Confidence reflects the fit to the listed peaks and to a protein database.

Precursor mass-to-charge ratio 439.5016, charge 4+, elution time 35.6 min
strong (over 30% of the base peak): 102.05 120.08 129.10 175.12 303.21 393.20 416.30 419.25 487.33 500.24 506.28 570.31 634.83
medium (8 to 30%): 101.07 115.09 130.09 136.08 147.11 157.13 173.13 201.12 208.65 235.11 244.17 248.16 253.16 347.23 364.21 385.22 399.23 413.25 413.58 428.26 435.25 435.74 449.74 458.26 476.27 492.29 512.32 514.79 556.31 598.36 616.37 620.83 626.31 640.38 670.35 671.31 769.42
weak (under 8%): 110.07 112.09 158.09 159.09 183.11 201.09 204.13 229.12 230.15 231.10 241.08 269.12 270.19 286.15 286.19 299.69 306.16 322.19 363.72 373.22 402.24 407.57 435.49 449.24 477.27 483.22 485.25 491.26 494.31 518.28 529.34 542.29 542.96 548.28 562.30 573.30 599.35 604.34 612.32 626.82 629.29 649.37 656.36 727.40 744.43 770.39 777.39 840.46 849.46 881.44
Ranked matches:
* IRDDERLLQEALKR (99%)
PTMs: none
Calculated mass: 1753.9799 Da
Error: -1.5 ppm
Bonds covered: 12 of 13
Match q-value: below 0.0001
Source protein: Surfeit locus protein 6 (SURF6, O75683)
Residues: 282-295
Species: Homo sapiens
Precursor neutral mass: 1753.977 Da
Residues whose order the peaks leave open: I1-R2
Identified fragments: 175.12 [y1], 303.21 [y2], 416.30 [y3], 208.65 [y3(2+)], 487.33 [y4], 244.17 [y4(2+)], 616.37 [y5], 744.43 [y6], 419.25 [y10(3+)], 270.19 [b2], 385.22 [b3], 500.24 [b4], 629.29 [b5], 393.20 [b6(2+)], 449.74 [b7(2+)], 506.28 [b8(2+)], 570.31 [b9(2+)], 634.83 [b10(2+)], 670.35 [b11(2+)], 158.09 [y1-17], 286.19 [y2-17], 598.36 [y5-18], 599.35 [y5-17], 299.69 [y5-18(2+)], 727.40 [y6-17], 363.72 [y6-18(2+)], 364.21 [y6-17(2+)], 253.16 [b2-17], 483.22 [b4-17], 881.44 [b7-17], 626.31 [b10-17(2+)], 435.25 [prec-17(4+)], 201.09 [int(EA)], 286.15 [int(ER)], 512.32 [int(ERLL)], 101.07 [Imm-Q], 102.05 [Imm-E], 112.09 [Imm-R-17], 435.49 [prec-17(4+) 13C], 435.74 [prec-17(4+) 13C2]

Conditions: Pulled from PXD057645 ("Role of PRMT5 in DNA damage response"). This sample is of Homo sapiens origin. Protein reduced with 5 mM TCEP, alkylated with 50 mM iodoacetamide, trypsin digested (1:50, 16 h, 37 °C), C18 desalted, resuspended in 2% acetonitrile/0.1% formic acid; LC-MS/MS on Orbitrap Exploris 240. The digesting enzyme was trypsin. How were the spectra acquired? On Orbitrap Exploris 240, using HCD.